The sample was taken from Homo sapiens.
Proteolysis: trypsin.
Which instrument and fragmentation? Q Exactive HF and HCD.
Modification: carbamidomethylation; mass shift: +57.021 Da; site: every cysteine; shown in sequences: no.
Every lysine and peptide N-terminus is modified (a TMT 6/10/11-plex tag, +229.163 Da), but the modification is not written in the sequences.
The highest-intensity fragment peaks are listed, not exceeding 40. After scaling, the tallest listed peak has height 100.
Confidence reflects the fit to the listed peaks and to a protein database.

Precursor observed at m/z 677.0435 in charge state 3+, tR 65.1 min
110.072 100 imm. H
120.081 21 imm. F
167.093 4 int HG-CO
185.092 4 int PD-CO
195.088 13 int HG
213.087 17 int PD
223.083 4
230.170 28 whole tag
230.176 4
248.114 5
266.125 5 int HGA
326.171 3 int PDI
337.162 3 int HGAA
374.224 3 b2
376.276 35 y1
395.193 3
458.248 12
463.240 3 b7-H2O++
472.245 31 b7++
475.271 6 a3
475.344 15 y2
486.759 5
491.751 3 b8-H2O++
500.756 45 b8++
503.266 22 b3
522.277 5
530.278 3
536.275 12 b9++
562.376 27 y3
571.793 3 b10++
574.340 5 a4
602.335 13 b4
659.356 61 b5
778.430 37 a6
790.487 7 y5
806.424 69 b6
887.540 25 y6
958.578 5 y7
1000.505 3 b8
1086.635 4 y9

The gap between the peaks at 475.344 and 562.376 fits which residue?
The gap amounts to 87.032; the matching residue is serine (S) at residue mass 87.032.

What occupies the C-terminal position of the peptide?
It is lysine (K).

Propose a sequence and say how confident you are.
- GSEVGFHGAAPDISVK [99%]